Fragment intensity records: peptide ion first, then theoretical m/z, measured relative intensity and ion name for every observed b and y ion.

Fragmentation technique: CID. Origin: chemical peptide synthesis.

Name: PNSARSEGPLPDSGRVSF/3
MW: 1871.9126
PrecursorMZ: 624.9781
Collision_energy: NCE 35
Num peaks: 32
212.103 30 b2
253.118 10 y2
299.135 20 b3
371.678 20 b7²⁺
400.188 30 b8²⁺
432.714 599 y8²⁺
448.715 140 b9²⁺
505.257 629 b10²⁺
508.288 30 y4
526.273 20 b5
537.783 20 y10²⁺
553.783 80 b11²⁺
565.309 60 y5
566.293 50 y11²⁺
611.297 30 b12²⁺
613.305 30 b6
652.341 230 y6
654.813 30 b13²⁺
742.348 60 b7
752.381 30 y14²⁺
761.374 20 b15²⁺
767.368 140 y7
787.900 50 y15²⁺
799.369 90 b8
810.908 30 b16²⁺
831.416 350 y16²⁺
854.424 70 b17²⁺
864.421 999 y8
888.437 160 y17²⁺
977.505 20 y9
1009.506 370 b10
1131.579 10 y11

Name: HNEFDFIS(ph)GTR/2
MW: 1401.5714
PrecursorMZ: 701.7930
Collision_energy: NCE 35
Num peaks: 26
252.109 200 b2
276.167 20 y2
333.188 160 y3
381.152 130 b3
438.187 20 y7²⁺
452.203 30 b7²⁺
500.186 160 y4
511.721 30 y8²⁺
528.220 140 b4
535.703 20 b8²⁺
564.213 50 b9²⁺
576.242 20 y9²⁺
613.271 50 y5
614.737 50 b10²⁺
633.264 70 y10²⁺
643.247 999 b5
760.339 240 y6
790.315 90 b6
875.366 110 y7
903.400 140 b7
1022.434 120 y8
1070.398 10 b8
1127.419 10 b9
1151.477 70 y9
1228.467 10 b10
1265.520 100 y10

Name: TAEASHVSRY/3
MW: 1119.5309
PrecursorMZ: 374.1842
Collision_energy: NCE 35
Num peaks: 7
173.092 140 b2
302.135 10 b3
410.209 70 y7²⁺
425.214 20 y3
474.730 999 y8²⁺
510.249 200 y9²⁺
524.283 30 y4

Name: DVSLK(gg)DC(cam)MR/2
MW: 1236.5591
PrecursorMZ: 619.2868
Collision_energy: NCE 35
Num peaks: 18
215.103 40 b2
302.135 50 b3
306.159 20 y2
412.181 160 y5²⁺
415.219 10 b4
466.190 100 y3
466.711 10 b7²⁺
468.723 180 y6²⁺
512.239 999 y7²⁺
561.773 120 y8²⁺
581.217 350 y4
657.357 80 b5
772.384 40 b6
823.355 340 y5
932.414 10 b7
936.439 70 y6
1023.471 160 y7
1063.455 50 b8

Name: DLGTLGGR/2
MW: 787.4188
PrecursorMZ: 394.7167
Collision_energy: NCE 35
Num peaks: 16
175.119 130 y1
201.627 589 y4²⁺
229.118 330 b2
232.140 40 y2
252.150 20 y5²⁺
280.661 80 y6²⁺
286.140 90 b3
289.162 490 y3
337.203 40 y7²⁺
387.187 210 b4
402.246 320 y4
500.271 160 b5
503.294 150 y5
557.293 20 b6
560.315 999 y6
614.314 190 b7

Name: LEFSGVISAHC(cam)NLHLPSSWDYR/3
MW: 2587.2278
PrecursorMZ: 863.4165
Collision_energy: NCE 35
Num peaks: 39
338.182 280 y2
363.664 10 y5²⁺
390.202 10 b3
477.234 10 b4
534.256 10 b5
580.778 20 y9²⁺
633.324 60 b6
637.320 10 y10²⁺
639.289 20 y4
726.321 20 y5
746.408 40 b7
774.357 90 y12²⁺
783.380 699 b14²⁺
813.353 20 y6
833.440 40 b8
839.922 599 b15²⁺
842.886 170 y13²⁺
878.405 80 y14²⁺
888.448 10 b16²⁺
904.477 10 b9
910.405 669 y7
921.921 450 y15²⁺
931.965 20 b17²⁺
975.481 10 b18²⁺
978.463 589 y16²⁺
1023.489 140 y8
1027.997 120 y17²⁺
1041.536 40 b10
1056.508 300 y18²⁺
1100.024 320 y19²⁺
1126.034 999 b20²⁺
1160.548 50 y9
1173.558 440 y20²⁺
1207.565 20 b21²⁺
1238.079 10 y21²⁺
1315.610 10 b12
1428.694 40 b13
1565.753 10 b14
1678.837 40 b15

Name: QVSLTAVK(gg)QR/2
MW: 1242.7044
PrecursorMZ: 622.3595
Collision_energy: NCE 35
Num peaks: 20
175.119 20 y1
228.134 130 b2
303.178 270 y2
315.166 50 b3
408.738 80 y6²⁺
428.250 40 b4
465.280 60 y7²⁺
508.796 220 y8²⁺
529.298 90 b5
545.315 999 y3
558.330 80 y9²⁺
600.335 290 b6
644.384 639 y4
699.404 150 b7
715.421 649 y5
816.469 669 y6
929.553 130 y7
941.541 90 b8
1016.585 609 y8
1069.600 60 b9